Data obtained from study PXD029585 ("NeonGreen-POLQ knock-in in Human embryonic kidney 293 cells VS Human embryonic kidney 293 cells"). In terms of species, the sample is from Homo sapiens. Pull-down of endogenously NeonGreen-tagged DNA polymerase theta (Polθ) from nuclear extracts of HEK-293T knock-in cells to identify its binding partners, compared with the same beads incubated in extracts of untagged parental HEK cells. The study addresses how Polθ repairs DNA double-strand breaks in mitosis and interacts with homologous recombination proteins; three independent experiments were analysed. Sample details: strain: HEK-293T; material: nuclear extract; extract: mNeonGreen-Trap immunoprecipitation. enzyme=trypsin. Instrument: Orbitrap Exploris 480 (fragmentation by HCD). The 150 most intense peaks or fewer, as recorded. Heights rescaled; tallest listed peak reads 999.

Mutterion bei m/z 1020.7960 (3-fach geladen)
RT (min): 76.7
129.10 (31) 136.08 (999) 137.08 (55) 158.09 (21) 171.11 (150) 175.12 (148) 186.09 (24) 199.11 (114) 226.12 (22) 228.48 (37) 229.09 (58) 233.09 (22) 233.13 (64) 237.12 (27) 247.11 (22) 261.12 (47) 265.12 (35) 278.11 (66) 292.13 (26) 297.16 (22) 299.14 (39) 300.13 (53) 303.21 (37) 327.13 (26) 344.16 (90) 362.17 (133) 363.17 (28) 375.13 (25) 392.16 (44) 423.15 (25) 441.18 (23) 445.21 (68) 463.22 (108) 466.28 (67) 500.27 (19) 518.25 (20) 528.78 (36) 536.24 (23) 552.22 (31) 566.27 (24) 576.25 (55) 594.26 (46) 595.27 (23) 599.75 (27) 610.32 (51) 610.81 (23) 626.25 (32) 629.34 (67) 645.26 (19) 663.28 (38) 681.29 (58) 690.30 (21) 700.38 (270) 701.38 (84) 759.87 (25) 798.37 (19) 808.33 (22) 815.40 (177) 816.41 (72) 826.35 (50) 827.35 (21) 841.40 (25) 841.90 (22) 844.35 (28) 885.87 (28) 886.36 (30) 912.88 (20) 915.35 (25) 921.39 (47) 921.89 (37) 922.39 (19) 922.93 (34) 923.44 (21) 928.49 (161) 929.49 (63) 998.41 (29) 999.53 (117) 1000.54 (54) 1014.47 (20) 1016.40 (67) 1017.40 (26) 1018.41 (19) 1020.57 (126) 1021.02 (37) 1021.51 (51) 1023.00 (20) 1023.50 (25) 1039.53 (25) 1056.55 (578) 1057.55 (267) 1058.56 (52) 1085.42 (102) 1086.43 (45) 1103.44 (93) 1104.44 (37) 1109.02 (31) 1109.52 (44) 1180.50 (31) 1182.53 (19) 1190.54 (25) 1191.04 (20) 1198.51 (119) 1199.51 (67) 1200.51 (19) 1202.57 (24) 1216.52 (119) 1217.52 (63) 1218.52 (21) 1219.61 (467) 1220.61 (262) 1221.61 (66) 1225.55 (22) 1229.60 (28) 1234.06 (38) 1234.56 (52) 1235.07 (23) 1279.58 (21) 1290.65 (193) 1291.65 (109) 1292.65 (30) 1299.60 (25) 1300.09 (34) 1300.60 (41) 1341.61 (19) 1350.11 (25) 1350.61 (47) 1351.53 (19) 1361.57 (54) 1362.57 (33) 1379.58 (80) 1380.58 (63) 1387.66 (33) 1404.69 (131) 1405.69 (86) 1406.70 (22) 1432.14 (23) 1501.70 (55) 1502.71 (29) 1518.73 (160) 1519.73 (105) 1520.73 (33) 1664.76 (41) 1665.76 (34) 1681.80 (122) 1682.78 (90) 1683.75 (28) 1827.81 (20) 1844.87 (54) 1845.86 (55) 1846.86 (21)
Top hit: TPYTMSYGDSLYYNNAYGALDAYYKR
Certainty: probable
Elemental formula: C140H194N32O44S
Error: +0.5 ppm
Bonds covered: 23 of 25
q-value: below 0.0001
Species: Homo sapiens
Observed mass: 3059.366 Da
Peak assignments: immonium Y at 136.08, immonium Y M+1 at 137.08, y_1-NH3 at 158.09, a_2 at 171.11, y_1 at 175.12, internal NA at 186.09, b_2 at 199.11, internal NN at 229.09, internal TM at 233.09, internal PY-CO at 233.13, internal YT-CO at 237.12, internal YT-H2O at 247.11, internal PY at 261.12, internal YT at 265.12, internal YN at 278.11, internal AYG at 292.13, internal NNA at 300.13, y_2 at 303.21, b_3-H2O at 344.16, b_3 at 362.17, b_3 M+1 at 363.17, internal YNN at 392.16, internal SYGD at 423.15, internal YYN at 441.18, b_4-H2O at 445.21, b_4 at 463.22, y_3 at 466.28, y_8^2 at 500.27, y_9^2 at 528.78, b_5-H2O at 576.25, b_5 at 594.26, y_10^2 at 610.32, y_4 at 629.34, b_6-H2O at 663.28, b_6 at 681.29, y_5 at 700.38, y_5 M+1 at 701.38, y_13^2 at 759.87, y_6-NH3 at 798.37, y_6 at 815.40, y_6 M+1 at 816.41, b_7-H2O at 826.35, b_7-H2O M+1 at 827.35, y_14^2 at 841.40, y_14^2 M+1 at 841.90, b_7 at 844.35, y_15^2 at 922.93, y_7 at 928.49, y_7 M+1 at 929.49, y_8 at 999.53, y_17-NH3^2 at 1014.47, b_9 at 1016.40, b_9 M+1 at 1017.40, b_9 M+2 at 1018.41, y_17^2 at 1023.00, y_17^2 M+1 at 1023.50, y_9-NH3 at 1039.53, y_9 at 1056.55, y_9 M+1 at 1057.55, y_9 M+2 at 1058.56, b_10-H2O at 1085.42, b_10-H2O M+1 at 1086.43, b_10 at 1103.44, b_10 M+1 at 1104.44, y_19^2 at 1109.02, y_19^2 M+1 at 1109.52, y_20^2 at 1190.54, y_20^2 M+1 at 1191.04, b_11-H2O at 1198.51, b_11-H2O M+1 at 1199.51, b_11-H2O M+2 at 1200.51, y_10-NH3 at 1202.57, b_11 at 1216.52, b_11 M+1 at 1217.52, b_11 M+2 at 1218.52, y_10 at 1219.61, y_10 M+1 at 1220.61, y_10 M+2 at 1221.61, y_21-NH3^2 at 1225.55, y_21^2 at 1234.06, y_21^2 M+1 at 1234.56, y_11 at 1290.65, y_11 M+1 at 1291.65, y_11 M+2 at 1292.65, y_22^2 at 1299.60, y_22^2 M+1 at 1300.09, y_22^2 M+2 at 1300.60, y_23-NH3^2 at 1341.61, y_23^2 at 1350.11, y_23^2 M+1 at 1350.61, b_12-H2O at 1361.57, b_12-H2O M+1 at 1362.57, b_12 at 1379.58, b_12 M+1 at 1380.58, y_12-NH3 at 1387.66, y_12 at 1404.69, y_12 M+1 at 1405.69, y_12 M+2 at 1406.70, y_13-NH3 at 1501.70, y_13-NH3 M+1 at 1502.71, y_13 at 1518.73, y_13 M+1 at 1519.73, y_13 M+2 at 1520.73, y_14-NH3 at 1664.76, y_14-NH3 M+1 at 1665.76, y_14 at 1681.80, y_15 at 1844.87, y_15 M+1 at 1845.86, y_15 M+2 at 1846.86